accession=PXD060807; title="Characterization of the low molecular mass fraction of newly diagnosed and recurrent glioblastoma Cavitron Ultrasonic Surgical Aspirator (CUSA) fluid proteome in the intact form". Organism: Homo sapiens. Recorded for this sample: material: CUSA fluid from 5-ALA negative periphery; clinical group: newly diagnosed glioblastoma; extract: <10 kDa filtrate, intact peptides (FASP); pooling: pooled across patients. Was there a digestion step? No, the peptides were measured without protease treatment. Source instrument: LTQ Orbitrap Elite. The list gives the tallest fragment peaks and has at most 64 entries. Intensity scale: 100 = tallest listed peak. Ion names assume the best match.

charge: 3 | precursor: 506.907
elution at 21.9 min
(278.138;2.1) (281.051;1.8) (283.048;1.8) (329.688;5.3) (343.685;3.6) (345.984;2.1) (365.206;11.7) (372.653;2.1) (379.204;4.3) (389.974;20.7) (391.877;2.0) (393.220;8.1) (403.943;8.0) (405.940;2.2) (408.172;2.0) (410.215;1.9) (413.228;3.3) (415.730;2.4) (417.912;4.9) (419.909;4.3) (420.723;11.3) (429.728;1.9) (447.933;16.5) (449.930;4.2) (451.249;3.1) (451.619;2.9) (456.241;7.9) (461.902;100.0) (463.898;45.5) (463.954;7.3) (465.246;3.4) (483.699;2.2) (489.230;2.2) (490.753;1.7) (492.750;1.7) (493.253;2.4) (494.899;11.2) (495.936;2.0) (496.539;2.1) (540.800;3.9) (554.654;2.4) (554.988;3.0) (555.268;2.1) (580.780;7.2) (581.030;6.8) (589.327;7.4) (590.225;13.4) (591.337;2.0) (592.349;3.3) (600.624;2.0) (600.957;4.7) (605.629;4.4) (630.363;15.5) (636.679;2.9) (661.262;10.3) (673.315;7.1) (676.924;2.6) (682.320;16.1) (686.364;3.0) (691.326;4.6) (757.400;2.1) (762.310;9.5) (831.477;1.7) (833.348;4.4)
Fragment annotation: y5+ 590.23 | y6+ 661.26 | y7+ 762.31 | y8+ 833.35 | y13++ 691.33 | b4+ 410.22 | b6+ 686.36 | b6++ 343.69 | b7+ 757.40 | b7++ 379.20 | b8++ 429.73 | b9++ 465.25 | b13++ 682.32 | y7-H2O++ 372.65 | y8-H2O++ 408.17 | b5-H2O+ 555.27 | b5-H2O++ 278.14 | b8-H2O++ 420.72 | b9-H2O++ 456.24 | b13-H2O++ 673.32
Proposed sequence: HGSKYLATASTMDH 0.99
Cleavages seen: 7 of 13; Protein: Myelin basic protein (MBP, P02686); Position in protein: 144-157; Observed mass: 1517.699 Da; Order not fixed by the main ion series: G2-K4, Y5-L6, S10-D13